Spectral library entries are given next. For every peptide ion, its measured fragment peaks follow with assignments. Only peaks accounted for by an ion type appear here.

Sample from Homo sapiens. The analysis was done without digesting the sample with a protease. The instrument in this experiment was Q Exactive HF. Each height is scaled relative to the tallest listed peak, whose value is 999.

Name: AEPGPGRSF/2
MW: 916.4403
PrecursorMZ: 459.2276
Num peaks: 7
120.08 293 imm. F
166.09 387 y1
173.09 81 a2
201.09 72 b2
563.30 187 y5
620.32 136 y6
717.37 999 y7
Posterior probability: 0.98

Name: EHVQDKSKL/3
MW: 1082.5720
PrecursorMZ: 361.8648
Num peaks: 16
84.04 184 imm. E-18
84.08 736 imm. K-17
86.10 999 imm. L/I
102.06 116 a1
110.07 317 imm. H
132.10 193 y1
249.10 583 b2-18
260.20 53 y2
267.11 118 b2
347.23 93 y3
348.17 107 b3-18
365.19 59 int(HVQ)
366.18 44 b3
475.32 49 y4
590.35 51 y5
591.25 53 b5-18
Posterior probability: 0.99

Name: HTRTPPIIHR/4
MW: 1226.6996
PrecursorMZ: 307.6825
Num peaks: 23
86.10 999 imm. L/I
110.07 650 imm. H
112.09 50 imm. R-17
156.59 51 y2(2+)
157.11 34 y1-18
158.09 30 y1-17
175.12 516 y1
251.15 50 int(IH)
288.16 98 b5-18(2+)
294.17 113 y2-18
295.15 91 y2-17
297.16 139 b5(2+)
312.18 696 y2
336.68 110 b6-18(2+)
395.21 33 b3
402.23 31 b7(2+)
408.24 30 y3-17
425.26 426 y3
496.26 69 b4
538.35 35 y4
635.40 37 y5
662.37 223 a6
690.37 327 b6
Posterior probability: 0.99

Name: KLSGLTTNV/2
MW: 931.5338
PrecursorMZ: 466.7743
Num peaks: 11
72.08 839 imm. V
74.06 227 imm. T
84.08 226 imm. K-17
86.10 999 imm. L/I
87.06 170 imm. N
118.09 227 y1
232.13 146 y2
499.33 281 b5
582.36 125 b6-18
600.37 153 b6
683.41 59 b7-18
Posterior probability: 0.99

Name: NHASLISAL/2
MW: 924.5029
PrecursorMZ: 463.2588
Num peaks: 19
86.10 999 imm. L/I
110.07 47 imm. H
131.08 129 int(AS-28)
132.10 514 y1
159.08 203 int(AS)
173.13 48 int(SL-28)
183.11 30 int(SL-18)
201.12 32 int(SL)
203.14 206 y2
235.08 30 b2-17
252.11 131 b2
323.15 157 b3
392.17 49 b4-18
410.18 155 b4
495.27 38 a5
505.25 273 b5-18
523.26 274 b5
636.35 55 b6
705.37 144 b7-18
Posterior probability: 0.99

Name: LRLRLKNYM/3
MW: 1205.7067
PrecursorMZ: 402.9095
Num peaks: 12
84.08 39 imm. K-17
86.10 351 imm. L/I
104.05 64 imm. M
136.08 166 imm. Y
150.06 102 y1
270.19 141 b2
780.56 46 b6
876.59 46 b7-18
894.60 137 b7
1029.67 999 a8
1057.67 173 b8
1206.71 884 p
Posterior probability: 0.95